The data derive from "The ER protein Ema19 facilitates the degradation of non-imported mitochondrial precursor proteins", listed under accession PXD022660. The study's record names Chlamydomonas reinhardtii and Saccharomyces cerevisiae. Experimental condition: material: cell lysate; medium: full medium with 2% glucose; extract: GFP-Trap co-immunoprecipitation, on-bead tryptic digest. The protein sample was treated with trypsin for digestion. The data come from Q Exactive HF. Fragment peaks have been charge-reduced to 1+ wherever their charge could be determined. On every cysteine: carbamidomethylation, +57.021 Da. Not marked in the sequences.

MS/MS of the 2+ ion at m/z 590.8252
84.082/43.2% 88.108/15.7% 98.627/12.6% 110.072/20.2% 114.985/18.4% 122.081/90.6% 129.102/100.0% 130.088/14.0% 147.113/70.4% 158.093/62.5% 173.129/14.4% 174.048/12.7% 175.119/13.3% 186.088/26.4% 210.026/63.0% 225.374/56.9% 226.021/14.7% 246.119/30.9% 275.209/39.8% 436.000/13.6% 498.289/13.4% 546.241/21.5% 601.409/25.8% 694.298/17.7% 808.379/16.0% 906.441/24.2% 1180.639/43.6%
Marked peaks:
m/z 147.113: y1
m/z 275.209: y2
m/z 601.409: y5
m/z 498.289: y8++
m/z 186.088: b2
m/z 694.298: b6
m/z 906.441: b8
m/z 129.102: y1-H2O
m/z 130.088: y1-NH3
m/z 158.093: a2
m/z 84.082: K-NH3 immonium
m/z 110.072: H immonium
Peptide: NAEQHNLVKK (confidence 99%)
Protein: Small ribosomal subunit protein uS10 (RPS20, P38701)
Taxon: Saccharomyces cerevisiae
Measured neutral mass: 1179.636 Da